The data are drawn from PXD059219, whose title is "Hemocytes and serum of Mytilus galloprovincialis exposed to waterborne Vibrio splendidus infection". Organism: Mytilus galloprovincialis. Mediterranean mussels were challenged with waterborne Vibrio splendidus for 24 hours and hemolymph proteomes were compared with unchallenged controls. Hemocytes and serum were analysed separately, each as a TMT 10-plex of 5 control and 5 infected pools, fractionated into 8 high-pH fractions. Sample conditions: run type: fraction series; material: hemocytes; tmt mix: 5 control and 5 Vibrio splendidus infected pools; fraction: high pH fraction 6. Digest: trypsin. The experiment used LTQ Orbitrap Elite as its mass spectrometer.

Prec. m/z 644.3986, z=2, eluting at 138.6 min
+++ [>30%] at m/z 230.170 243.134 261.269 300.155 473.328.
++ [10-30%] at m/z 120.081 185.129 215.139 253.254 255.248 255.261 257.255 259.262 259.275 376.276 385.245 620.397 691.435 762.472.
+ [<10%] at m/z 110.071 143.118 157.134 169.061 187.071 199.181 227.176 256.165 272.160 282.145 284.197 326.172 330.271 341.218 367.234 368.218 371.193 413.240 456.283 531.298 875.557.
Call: IEGLLAAFPK[+229.1629]
Match confidence: high, 99%
Could also be: none in contention
Modifications: a TMT 6/10/11-plex tag on K10; Monoisotopic mass: 1286.7801 Da; Mass error: +2.0 ppm; Matched intensity: 65%; Bond coverage: 8 of 9; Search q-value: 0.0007; Species: Mytilus galloprovincialis; Precursor neutral mass: 1286.783 Da
Ions assigned: 473.328 [y2] | 300.155 [b3] | 243.134 [b2] | 230.170 [whole tag] | 376.276 [y1] | 620.397 [y3] | 215.139 [a2] | 762.472 [y5] | 691.435 [y4] | 120.081 [imm. F] | 185.129 [int LA] | 385.245 [a4] | 187.071 [int EG] | 284.197 [int GLL] | 875.557 [y6] | 413.240 [b4] | 272.160 [a3] | 227.176 [int LL] | 256.165 [int LAA] | 157.134 [int LA-CO] | 199.181 [int LL-CO] | 169.061 [int EG-H2O] | 282.145 [b3-H2O]